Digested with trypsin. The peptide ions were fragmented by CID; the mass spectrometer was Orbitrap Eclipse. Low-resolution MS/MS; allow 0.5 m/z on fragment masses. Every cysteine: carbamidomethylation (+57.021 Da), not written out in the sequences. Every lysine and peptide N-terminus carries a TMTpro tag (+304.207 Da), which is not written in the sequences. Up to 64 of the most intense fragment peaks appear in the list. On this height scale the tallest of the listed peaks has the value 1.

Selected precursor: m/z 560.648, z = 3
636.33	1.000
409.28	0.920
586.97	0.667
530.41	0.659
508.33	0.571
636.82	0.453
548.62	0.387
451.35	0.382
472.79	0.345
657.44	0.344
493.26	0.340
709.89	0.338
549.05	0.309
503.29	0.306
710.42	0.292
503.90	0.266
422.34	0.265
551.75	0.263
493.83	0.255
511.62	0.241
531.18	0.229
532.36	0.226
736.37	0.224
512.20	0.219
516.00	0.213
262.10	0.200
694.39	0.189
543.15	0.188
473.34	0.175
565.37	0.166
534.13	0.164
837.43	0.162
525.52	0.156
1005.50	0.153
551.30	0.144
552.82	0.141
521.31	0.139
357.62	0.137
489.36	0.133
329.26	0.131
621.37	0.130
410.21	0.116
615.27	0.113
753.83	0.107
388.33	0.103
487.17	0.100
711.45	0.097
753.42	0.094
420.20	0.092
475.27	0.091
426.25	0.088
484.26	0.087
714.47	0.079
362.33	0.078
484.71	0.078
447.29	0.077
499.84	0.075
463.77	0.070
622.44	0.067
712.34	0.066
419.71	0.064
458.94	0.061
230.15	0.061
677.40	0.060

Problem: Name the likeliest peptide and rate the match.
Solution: {"GPVVGETDLVFSR": "99%"}

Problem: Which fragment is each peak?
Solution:
230.15 → b2++
262.10 → y2
362.33 → b1
409.28 → y3
410.21 → y3 isotope
419.71 → y7++
422.34 → b6++
463.77 → b7-H2O++
472.79 → b7++
508.33 → y4
512.20 → y9++
521.31 → b8-H2O++
530.41 → a3 or b8++
586.97 → b9++
621.37 → y5
622.44 → y5 isotope
636.33 → b10++
657.44 → b4
709.89 → b11++
714.47 → b5
736.37 → y6
753.83 → b12++
837.43 → y7